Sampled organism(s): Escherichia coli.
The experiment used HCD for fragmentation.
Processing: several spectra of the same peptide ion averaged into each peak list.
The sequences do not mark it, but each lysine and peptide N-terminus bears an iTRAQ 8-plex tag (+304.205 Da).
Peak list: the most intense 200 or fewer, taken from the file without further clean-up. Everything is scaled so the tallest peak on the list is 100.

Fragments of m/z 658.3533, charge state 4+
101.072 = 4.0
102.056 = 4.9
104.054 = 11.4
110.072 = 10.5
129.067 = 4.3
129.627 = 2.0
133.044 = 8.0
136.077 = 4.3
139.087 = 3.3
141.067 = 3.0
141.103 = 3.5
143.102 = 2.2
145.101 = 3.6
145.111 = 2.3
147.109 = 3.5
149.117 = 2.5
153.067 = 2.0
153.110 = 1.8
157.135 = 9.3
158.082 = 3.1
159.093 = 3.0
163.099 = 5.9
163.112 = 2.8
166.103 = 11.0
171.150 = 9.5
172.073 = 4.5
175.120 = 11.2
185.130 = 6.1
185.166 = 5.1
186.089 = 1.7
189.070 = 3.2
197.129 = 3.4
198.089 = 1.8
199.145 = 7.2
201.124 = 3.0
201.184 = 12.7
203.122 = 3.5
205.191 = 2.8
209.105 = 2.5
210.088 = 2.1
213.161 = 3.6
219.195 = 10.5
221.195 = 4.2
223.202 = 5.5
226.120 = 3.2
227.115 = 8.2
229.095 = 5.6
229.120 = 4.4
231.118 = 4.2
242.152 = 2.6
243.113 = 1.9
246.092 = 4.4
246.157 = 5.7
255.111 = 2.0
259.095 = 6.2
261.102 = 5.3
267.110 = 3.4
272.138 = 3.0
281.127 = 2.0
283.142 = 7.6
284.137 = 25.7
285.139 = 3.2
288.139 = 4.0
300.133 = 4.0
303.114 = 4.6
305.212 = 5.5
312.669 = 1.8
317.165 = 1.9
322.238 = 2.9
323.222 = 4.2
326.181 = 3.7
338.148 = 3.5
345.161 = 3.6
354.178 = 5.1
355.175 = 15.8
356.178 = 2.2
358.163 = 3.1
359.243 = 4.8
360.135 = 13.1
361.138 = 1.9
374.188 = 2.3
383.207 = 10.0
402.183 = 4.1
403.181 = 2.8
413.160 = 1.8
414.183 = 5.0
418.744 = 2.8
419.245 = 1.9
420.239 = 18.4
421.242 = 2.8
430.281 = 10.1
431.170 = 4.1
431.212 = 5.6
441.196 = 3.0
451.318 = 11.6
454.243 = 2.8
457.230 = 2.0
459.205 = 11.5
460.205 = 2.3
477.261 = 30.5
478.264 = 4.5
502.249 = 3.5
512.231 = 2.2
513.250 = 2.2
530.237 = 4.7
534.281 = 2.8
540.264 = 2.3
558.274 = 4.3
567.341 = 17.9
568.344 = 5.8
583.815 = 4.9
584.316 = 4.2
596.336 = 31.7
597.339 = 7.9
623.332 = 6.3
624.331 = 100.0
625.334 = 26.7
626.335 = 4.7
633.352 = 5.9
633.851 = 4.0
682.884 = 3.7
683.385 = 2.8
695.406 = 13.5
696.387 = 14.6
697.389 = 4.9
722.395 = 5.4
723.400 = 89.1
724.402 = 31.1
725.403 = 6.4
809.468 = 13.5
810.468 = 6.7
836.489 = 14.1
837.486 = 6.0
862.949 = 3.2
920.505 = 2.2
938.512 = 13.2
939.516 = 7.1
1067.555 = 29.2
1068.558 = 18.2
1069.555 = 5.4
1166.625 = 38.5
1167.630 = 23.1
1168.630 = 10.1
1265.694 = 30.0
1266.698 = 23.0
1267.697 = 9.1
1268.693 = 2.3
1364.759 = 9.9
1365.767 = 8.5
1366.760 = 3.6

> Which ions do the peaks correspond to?
175.120 → y1 +R
246.157 → y2 +A
359.243 → y3 +L
430.281 → y4 +A
567.341 → y5 +H
696.387 → y6 +E
809.468 → y7 +L
938.512 → y8 +E
1067.555 → y9 +E
534.281 → y9^2+
1166.625 → y10 +V
583.815 → y10^2+
1265.694 → y11 +V
633.352 → y11^2+
1364.759 → y12 +V
682.884 → y12^2+
420.239 → b1 +D
477.261 → b2 +G
624.331 → b3 +F
723.400 → b4 +V
836.489 → b5 +I
920.505 → y8-18
596.336 → a3
695.406 → a4
101.072 → int AG-28
129.067 → int AG
157.135 → int IA-28
171.150 → int VV-28
172.073 → int GGG
185.130 → int IA
185.166 → int VI-28
186.089 → int AGG
189.070 → int GM
199.145 → int VV
201.124 → int VE-28
203.122 → int MV-28
209.105 → int HA
213.161 → int VI
229.095 → int GGGG
229.120 → int VE
231.118 → int MV
242.152 → int IAG
243.113 → int AGGG
246.092 → int GGM
259.095 → int EE
267.110 → int EH
288.139 → int GMV
303.114 → int GGGM
338.148 → int EHA
345.161 → int GGMV
358.163 → int VEE
457.230 → int VVEE
102.056 → imm(E)
104.054 → imm(M)
110.072 → imm(H)
305.212 → intact tag
421.242 → b1 13C
478.264 → b2 13C
568.344 → y5 13C
584.316 → y10^2+ 13C
597.339 → a3 13C
625.334 → b3 13C
626.335 → b3 13C2
633.851 → y11^2+ 13C
683.385 → y12^2+ 13C
697.389 → y6 13C
724.402 → b4 13C
725.403 → b4 13C2
810.468 → y7 13C
837.486 → b5 13C
939.516 → y8 13C
1068.558 → y9 13C
1069.555 → y9 13C2
1167.630 → y10 13C
1168.630 → y10 13C2
1266.698 → y11 13C
1267.697 → y11 13C2
1268.693 → y11 13C3
1365.767 → y12 13C
1366.760 → y12 13C2

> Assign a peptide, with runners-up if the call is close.
DGFVIAGGGGMVVVEELEHALAR
Probability correct: 0.99